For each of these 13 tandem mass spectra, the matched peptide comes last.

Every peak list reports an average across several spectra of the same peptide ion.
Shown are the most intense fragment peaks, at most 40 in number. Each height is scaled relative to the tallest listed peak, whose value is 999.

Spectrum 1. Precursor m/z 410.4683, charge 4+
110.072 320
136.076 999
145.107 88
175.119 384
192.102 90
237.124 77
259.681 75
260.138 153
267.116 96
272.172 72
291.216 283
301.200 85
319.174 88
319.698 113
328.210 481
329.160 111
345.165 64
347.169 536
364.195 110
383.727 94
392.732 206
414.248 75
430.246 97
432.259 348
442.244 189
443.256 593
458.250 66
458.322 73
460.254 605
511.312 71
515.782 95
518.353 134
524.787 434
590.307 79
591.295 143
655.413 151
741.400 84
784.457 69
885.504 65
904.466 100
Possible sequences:
1. [+144.1021]-DSIMYTEHAK[+144.1021]R (99%)
Bonds covered: 9 of 10; Order not shown by the fragments: A9-K10
Fragment annotation: y1 175.12, y3 518.35, y3 2+ 259.68, y4 655.41, y4 2+ 328.21, y5 784.46, y5 2+ 392.73, y6 885.50, y6 2+ 443.26, y7 2+ 524.79, y8 2+ 590.31, b1 260.14, b2 347.17, b3 460.25, b4 591.30, y4-NH3 2+ 319.70, y5-H2O 2+ 383.73, y7-H2O 2+ 515.78, b2-H2O 329.16, b3-H2O 442.24, a2 319.17, a3 432.26, Imm-H 110.07, Imm-Y 136.08, intact tag 145.11

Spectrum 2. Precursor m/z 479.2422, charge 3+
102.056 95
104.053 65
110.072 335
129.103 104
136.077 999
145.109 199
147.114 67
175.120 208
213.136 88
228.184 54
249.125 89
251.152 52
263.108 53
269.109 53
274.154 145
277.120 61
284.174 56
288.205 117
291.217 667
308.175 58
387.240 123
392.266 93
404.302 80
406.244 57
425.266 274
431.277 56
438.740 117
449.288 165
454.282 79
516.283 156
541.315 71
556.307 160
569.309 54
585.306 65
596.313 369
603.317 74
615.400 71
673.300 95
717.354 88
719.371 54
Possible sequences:
1. [+144.1021]-EIESNYMHLR (99%)
Bonds covered: 9 of 9; Order not shown by the fragments: none
Fragment annotation: y1 175.12, y2 288.21, y3 425.27, y3 2+ 213.14, y4 556.31, y5 719.37, b1 274.15, b2 387.24, b3 516.28, b4 603.32, b5 717.35, b4-H2O 585.31, int. HL 251.15, int. MH 269.11, Imm-E 102.06, Imm-M 104.05, Imm-H 110.07, Imm-Y 136.08, intact tag 145.11

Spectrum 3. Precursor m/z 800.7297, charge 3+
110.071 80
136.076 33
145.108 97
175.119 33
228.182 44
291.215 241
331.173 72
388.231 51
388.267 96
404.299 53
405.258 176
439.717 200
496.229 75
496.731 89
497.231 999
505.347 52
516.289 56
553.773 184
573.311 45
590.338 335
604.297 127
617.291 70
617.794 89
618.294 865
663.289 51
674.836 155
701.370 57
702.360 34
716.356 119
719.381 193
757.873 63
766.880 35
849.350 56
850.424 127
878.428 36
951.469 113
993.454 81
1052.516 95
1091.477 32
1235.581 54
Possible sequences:
1. [+144.1021]-ADC[+57.0215]K[+144.1021]DDIEITTMEGQNK[+144.1021] (99%)
Bonds covered: 12 of 16; Order not shown by the fragments: A1-D2, C3-D5, G14-Q15
Fragment annotation: y1 291.22, y2 405.26, y4 590.34, y5 719.38, y6 850.42, y7 951.47, y8 1052.52, b2 331.17, b5 878.43, b5 2+ 439.72, b6 993.45, b6 2+ 497.23, b7 2+ 553.77, b8 1235.58, b8 2+ 618.29, b9 2+ 674.84, y2-NH3 388.23, y3-NH3 516.29, y4-NH3 573.31, y5-H2O 701.37, y5-NH3 702.36, b10-H2O 2+ 716.36, b11-H2O 2+ 766.88, int. DC[+57.0215]K[+144.1021]D 663.29, intact tag 145.11

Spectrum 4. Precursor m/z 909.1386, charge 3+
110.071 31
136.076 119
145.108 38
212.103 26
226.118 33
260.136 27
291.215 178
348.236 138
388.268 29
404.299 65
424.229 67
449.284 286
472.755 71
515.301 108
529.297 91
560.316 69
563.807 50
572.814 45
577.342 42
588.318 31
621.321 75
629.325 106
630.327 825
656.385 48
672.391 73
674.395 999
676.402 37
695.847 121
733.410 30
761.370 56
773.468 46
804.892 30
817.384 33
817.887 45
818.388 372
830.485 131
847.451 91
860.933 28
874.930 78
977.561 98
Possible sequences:
1. [+144.1021]-DGSGK[+144.1021]NPLSDMMNIFGVPQTGK[+144.1021] (99%)
Bonds covered: 18 of 21; Order not shown by the fragments: G2-K5
Fragment annotation: y1 291.22, y2 348.24, y3 449.28, y4 577.34, y5 674.40, y6 773.47, y7 830.49, y8 977.56, b1 260.14, b5 733.41, b6 847.45, b6 2+ 424.23, b7 2+ 472.76, b8 2+ 529.30, b9 2+ 572.81, b10 2+ 630.33, b11 2+ 695.85, b12 2+ 761.37, b13 2+ 818.39, b14 2+ 874.93, y4-NH3 560.32, y5-H2O 656.39, b9-H2O 2+ 563.81, b10-H2O 2+ 621.32, int. NP 212.10, int. PQ 226.12, intact tag 145.11

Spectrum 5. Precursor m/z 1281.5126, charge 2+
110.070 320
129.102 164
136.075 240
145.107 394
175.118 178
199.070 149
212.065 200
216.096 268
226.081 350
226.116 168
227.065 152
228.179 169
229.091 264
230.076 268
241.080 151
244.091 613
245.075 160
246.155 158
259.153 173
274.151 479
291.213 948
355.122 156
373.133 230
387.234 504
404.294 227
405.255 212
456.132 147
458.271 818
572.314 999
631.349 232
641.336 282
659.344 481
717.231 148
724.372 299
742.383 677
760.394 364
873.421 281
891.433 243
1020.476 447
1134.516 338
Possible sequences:
1. [+144.1021]-ELANSTMENFNENDDENEESS (90%)
Bonds covered: 9 of 20; Order not shown by the fragments: F10-S21
Fragment annotation: b1 274.15, b2 387.23, b3 458.27, b4 572.31, b5 659.34, b6 760.39, b7 891.43, b8 1020.48, b9 1134.52, b5-H2O 641.34, b6-H2O 742.38, b7-H2O 873.42, a1 246.16, a5 631.35, int. EN-CO 216.10, int. EN-H2O 226.08, int. DE-H2O 227.07, int. ND 230.08, int. EN 244.09, int. DE 245.08, int. ENE-H2O 355.12, int. ENE 373.13, intact tag 145.11

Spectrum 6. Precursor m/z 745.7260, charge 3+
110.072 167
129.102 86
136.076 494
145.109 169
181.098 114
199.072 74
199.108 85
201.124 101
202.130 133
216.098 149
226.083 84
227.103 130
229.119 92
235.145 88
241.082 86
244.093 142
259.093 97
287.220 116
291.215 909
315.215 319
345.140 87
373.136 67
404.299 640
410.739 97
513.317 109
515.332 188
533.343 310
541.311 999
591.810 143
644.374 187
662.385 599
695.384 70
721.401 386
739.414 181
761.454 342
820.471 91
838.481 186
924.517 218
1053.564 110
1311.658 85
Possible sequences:
1. [+144.1021]-GLPEPTVTNEEYVEELK[+144.1021] (99%)
Bonds covered: 12 of 16; Order not shown by the fragments: P3-E4, P5-T6, T8-N9
Fragment annotation: y1 291.22, y2 404.30, y3 533.34, y4 662.39, y5 761.45, y6 924.52, y8 2+ 591.81, b1 202.13, b2 315.22, b4 541.31, b6 739.41, b7 838.48, b9 1053.56, b11 1311.66, y3-H2O 515.33, y4-H2O 644.37, b6-H2O 721.40, b7-H2O 820.47, a2 287.22, a4 513.32, int. PT-H2O 181.10, int. PT 199.11, int. TV 201.12, int. TN 216.10, int. NE-H2O 226.08, int. PE 227.10, int. VE 229.12, int. EE-H2O 241.08, int. NE 244.09, int. EE 259.09, int. TNE 345.14, int. NEE 373.14, Imm-Y 136.08, intact tag 145.11

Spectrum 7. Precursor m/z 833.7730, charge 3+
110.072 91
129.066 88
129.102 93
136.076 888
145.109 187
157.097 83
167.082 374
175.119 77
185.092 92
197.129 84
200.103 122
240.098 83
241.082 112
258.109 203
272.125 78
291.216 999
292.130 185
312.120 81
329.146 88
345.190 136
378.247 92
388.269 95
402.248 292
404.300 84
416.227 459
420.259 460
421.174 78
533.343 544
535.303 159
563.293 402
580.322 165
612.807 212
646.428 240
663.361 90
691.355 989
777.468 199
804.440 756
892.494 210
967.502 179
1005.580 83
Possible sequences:
1. [+144.1021]-AEAFQLYQEAAQLDMLLEK[+144.1021] (99%)
Bonds covered: 13 of 18; Order not shown by the fragments: A1-E2, Q8-Q12
Fragment annotation: y1 291.22, y2 420.26, y3 533.34, y4 646.43, y5 777.47, y6 892.49, y7 1005.58, b2 345.19, b3 416.23, b4 563.29, b5 691.36, b6 804.44, b7 967.50, y2-H2O 402.25, a4 535.30, a5 663.36, int. AQ 200.10, int. QE-H2O 240.10, int. QE 258.11, int. EAA 272.13, int. YQ 292.13, int. QEA 329.15, int. YQE 421.17, Imm-Y 136.08, intact tag 145.11

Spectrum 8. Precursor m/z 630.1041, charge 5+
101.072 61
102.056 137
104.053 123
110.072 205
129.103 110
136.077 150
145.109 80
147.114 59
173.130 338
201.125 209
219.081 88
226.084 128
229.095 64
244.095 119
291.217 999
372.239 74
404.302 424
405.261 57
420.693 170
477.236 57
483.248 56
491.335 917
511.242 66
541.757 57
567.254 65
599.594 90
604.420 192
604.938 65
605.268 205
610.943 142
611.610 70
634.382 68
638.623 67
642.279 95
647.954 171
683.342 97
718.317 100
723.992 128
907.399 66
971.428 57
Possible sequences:
1. [+144.1021]-DNHTNNLEHNHNNNQIDMNELSLK[+144.1021] (90%)
Bonds covered: 9 of 23; Order not shown by the fragments: D1-H3, T4-N6, H9-N14, Q15-E20
Fragment annotation: y1 291.22, y2 404.30, y3 491.34, y4 604.42, b3 511.24, b6 2+ 420.69, b7 2+ 477.24, b8 2+ 541.76, b14 3+ 604.94, a3 483.25, int. LS-CO 173.13, int. LS 201.13, int. NE-H2O 226.08, int. NN 229.10, int. NE 244.10, Imm-Q 101.07, Imm-E 102.06, Imm-M 104.05, Imm-H 110.07, intact tag 145.11

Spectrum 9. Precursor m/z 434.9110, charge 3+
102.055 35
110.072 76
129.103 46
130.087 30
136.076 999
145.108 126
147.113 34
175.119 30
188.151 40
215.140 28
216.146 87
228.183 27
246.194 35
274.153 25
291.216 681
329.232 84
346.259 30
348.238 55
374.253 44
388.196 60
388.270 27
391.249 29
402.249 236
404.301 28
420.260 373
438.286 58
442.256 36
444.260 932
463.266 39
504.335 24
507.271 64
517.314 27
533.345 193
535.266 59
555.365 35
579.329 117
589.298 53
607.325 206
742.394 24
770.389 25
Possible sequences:
1. [+144.1021]-ALDYYLEK[+144.1021] (99%)
Bonds covered: 7 of 7; Order not shown by the fragments: none
Fragment annotation: y1 291.22, y2 420.26, y3 533.35, b1 216.15, b2 329.23, b3 444.26, b4 607.33, b5 770.39, y2-H2O 402.25, a1 188.15, a4 579.33, a5 742.39, Imm-E 102.06, Imm-Y 136.08, intact tag 145.11

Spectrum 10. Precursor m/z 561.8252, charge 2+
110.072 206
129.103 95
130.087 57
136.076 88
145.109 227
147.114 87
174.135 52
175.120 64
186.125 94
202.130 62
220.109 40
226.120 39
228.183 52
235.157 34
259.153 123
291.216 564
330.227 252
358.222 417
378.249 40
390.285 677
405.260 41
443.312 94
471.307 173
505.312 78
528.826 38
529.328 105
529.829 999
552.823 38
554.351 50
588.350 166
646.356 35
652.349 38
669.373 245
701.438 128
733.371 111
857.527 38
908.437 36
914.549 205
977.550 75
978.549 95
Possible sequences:
1. [+144.1021]-GGVIM[+15.9949]DVK[+144.1021] (99%)
Bonds covered: 7 of 7; Order not shown by the fragments: none
Fragment annotation: y1 291.22, y2 390.29, y3 505.31, y4 652.35, b1 202.13, b2 259.15, b3 358.22, b4 471.31, b6 733.37, y4-CH4SO 588.35, y5-CH4SO 701.44, y7-CH4SO 857.53, b5-CH4SO 554.35, b6-CH4SO 669.37, a1 174.14, a3 330.23, a4 443.31, precursor-CH4SO 2+ 529.83, precursor-H2O 2+ 552.82, intact tag 145.11

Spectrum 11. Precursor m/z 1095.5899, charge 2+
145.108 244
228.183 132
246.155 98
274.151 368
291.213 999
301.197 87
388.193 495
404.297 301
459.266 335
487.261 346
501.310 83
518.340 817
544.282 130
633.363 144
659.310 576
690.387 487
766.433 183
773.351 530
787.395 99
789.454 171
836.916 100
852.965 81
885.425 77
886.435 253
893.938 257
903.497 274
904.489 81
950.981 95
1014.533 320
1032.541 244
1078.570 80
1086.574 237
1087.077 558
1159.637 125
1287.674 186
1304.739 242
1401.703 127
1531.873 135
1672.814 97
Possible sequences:
1. [+144.1021]-ENVGDNIK[+144.1021]ENVGDNIK[+144.1021] (99%)
Bonds covered: 15 of 15; Order not shown by the fragments: none
Fragment annotation: y1 291.21, y2 404.30, y3 518.34, y4 633.36, y5 690.39, y6 789.45, y7 903.50, y8 1032.54, y9 1304.74, y11 1531.87, y11 2+ 766.43, b1 274.15, b2 388.19, b3 487.26, b4 544.28, b5 659.31, b6 773.35, b7 886.44, b9 1287.67, b10 1401.70, b13 1672.81, b13 2+ 836.92, b14 2+ 893.94, y3-NH3 501.31, y8-H2O 1014.53, b14-NH3 2+ 885.43, a1 246.16, a3 459.27, precursor-H2O 2+ 1086.57, precursor-NH3 2+ 1087.08, intact tag 145.11, y7 M+1 904.49

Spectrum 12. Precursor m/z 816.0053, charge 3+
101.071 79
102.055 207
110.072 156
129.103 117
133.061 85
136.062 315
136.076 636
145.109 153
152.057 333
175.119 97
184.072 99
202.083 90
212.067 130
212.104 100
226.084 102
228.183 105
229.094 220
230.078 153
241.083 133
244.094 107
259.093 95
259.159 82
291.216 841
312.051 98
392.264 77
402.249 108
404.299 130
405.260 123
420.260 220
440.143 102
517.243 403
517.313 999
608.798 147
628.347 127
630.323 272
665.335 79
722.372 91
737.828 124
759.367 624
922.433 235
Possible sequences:
1. [+144.1021]-DEQIEYIS[+79.9663]ES[+79.9663]GDMQPEK[+144.1021] (85%)
2. another sequence or form (15%)
Bonds covered: 7 of 16; Order not shown by the fragments: D1-Q3, I7-Q14
Fragment annotation: y1 291.22, y2 420.26, y3 517.31, y3 2+ 259.16, b3 517.24, b4 630.32, b5 759.37, b6 922.43, y2-H2O 402.25, y4-NH3 628.35, Imm-Q 101.07, Imm-E 102.06, Imm-Y 136.08, intact tag 145.11

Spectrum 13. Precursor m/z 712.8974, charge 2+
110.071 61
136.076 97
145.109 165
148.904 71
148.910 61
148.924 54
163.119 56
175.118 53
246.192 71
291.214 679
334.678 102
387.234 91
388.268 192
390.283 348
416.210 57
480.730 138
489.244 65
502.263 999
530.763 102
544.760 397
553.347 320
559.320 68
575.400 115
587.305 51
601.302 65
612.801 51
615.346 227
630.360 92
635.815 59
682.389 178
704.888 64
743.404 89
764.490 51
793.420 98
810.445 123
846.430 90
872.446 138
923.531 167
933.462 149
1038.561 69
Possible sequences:
1. [+144.1021]-ELDIQEYVK[+144.1021] (99%)
Bonds covered: 7 of 8; Order not shown by the fragments: E1-L2
Fragment annotation: y1 291.21, y2 390.28, y3 553.35, y4 682.39, y5 810.45, y6 923.53, y7 1038.56, b2 387.23, b3 502.26, b4 615.35, b5 743.40, b6 872.45, y5-NH3 793.42, Imm-Y 136.08, intact tag 145.11

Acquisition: The sample derives from Plasmodium falciparum. Peptide fragmentation: HCD.